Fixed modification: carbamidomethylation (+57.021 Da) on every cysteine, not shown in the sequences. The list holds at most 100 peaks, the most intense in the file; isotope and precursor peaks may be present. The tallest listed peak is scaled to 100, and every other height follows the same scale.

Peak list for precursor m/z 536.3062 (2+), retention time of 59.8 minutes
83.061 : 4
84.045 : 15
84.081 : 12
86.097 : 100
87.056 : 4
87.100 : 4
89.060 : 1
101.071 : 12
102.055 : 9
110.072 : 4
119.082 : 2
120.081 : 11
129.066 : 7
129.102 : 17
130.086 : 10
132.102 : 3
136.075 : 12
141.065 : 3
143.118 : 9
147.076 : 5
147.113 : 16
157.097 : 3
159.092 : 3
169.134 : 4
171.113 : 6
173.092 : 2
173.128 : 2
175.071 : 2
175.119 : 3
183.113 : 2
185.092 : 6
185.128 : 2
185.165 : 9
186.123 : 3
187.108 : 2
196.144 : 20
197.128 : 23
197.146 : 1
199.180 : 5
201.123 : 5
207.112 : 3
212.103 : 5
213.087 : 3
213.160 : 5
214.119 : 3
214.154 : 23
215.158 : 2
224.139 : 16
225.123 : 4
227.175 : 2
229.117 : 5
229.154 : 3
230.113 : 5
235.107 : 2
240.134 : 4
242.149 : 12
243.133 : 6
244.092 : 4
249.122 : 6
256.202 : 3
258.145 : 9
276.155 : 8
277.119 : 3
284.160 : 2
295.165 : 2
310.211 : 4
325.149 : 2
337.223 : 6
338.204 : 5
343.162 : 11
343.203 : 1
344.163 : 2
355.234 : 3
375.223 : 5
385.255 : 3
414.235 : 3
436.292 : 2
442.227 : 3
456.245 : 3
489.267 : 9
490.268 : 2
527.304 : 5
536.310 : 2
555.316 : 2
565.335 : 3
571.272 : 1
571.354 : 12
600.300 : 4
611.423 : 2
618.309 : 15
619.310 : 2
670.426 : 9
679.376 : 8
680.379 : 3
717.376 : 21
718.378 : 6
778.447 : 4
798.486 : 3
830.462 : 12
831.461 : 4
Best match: QLIVENVEK - 0.99
Modified residues: none; Theoretical neutral mass: 1070.5972 Da; Explained intensity: 67%; Cleavages seen: 7 of 8; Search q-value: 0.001; From protein: Obscurin isoform X1 (obscnb, A0AC58ISB4); Protein's organism: Danio rerio
Fragment annotation: {"147.113": "y1", "276.155": "y2", "375.223": "y3", "489.267": "y4", "618.309": "y5", "717.376": "y6", "830.462": "y7", "242.149": "b2", "355.234": "b3", "129.102": "y1-H2O", "130.086": "y1-NH3", "258.145": "y2-H2O", "600.300": "y5-H2O", "224.139": "b2-H2O", "225.123": "b2-NH3", "337.223": "b3-H2O", "338.204": "b3-NH3", "436.292": "b4-H2O", "565.335": "b5-H2O", "679.376": "b6-H2O", "778.447": "b7-H2O", "101.071": "a1", "214.154": "a2", "527.304": "precursor-H2O++", "536.310": "precursor++", "185.165": "int IV-CO", "186.123": "int NV-CO", "199.180": "int LI-CO", "201.123": "int VE-CO", "213.160": "int IV", "214.119": "int NV", "227.175": "int LI", "229.117": "int VE", "244.092": "int EN", "325.149": "int VEN-H2O", "343.162": "int VEN", "442.227": "int VENV", "456.245": "int IVEN", "84.045": "Imm-E-H2O", "84.081": "Imm-K-NH3", "86.097": "Imm-L/I", "87.056": "Imm-N", "102.055": "Imm-E", "87.100": "Imm-L/I M+1", "215.158": "a2 M+1", "344.163": "int VEN M+1", "490.268": "y4 M+1", "619.310": "y5 M+1", "680.379": "b6-H2O M+1", "718.378": "y6 M+1", "831.461": "y7 M+1"}

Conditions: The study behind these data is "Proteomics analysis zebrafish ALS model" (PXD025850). Species: Danio rerio. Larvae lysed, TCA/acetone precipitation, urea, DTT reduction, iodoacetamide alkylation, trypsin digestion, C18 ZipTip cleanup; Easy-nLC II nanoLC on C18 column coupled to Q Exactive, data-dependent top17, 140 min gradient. Conditions of this sample: material: whole larvae; time: 6 days post fertilization. Proteolytic enzyme: trypsin. Instrument of acquisition: Q Exactive.